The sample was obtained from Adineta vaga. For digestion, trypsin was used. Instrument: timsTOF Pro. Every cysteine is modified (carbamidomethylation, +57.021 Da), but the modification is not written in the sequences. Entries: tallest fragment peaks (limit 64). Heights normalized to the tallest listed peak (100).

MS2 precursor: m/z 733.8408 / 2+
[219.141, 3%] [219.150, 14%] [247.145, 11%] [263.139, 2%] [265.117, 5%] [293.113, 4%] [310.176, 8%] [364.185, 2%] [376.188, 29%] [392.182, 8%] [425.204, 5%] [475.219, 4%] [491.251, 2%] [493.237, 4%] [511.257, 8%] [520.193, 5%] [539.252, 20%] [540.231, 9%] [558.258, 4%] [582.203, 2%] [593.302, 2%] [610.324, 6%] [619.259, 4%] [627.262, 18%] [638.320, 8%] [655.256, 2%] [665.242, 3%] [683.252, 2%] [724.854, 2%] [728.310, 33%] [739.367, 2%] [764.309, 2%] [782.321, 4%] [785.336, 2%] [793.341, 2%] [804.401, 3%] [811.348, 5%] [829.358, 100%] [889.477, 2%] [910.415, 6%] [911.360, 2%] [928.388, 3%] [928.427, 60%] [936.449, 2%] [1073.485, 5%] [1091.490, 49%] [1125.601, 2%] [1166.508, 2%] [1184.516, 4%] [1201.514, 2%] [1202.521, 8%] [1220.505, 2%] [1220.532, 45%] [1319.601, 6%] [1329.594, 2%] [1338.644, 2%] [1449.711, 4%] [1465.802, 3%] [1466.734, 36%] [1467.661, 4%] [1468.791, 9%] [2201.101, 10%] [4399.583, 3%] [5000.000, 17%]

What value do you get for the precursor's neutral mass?
The neutral mass is 1465.667 Da, from (m/z − 1.00728) × 2.

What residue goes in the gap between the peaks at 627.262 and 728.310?
It works out to 101.048, which fits threonine (T) (residue mass 101.048).

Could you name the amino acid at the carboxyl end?
Lysine, K.

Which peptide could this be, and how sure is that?
FVEYVTTSDDYK (99%)

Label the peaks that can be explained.
219.150 = a(2), 247.145 = b(2), 263.139 = internal YV, 265.117 = internal EY-28, 293.113 = internal EY, 310.176 = y(2), 364.185 = internal YVT, 376.188 = b(3), 392.182 = internal VEY, 425.204 = y(3), 491.251 = internal VEYV, 511.257 = a(4), 539.252 = b(4), 540.231 = y(4), 610.324 = a(5), 627.262 = y(5), 638.320 = b(5), 728.310 = y(6), 739.367 = b(6), 811.348 = y(7)-18, 829.358 = y(7), 910.415 = y(8)-18, 928.427 = y(8), 1073.485 = y(9)-18, 1091.490 = y(9), 1202.521 = y(10)-18, 1220.532 = y(10), 1319.601 = y(11)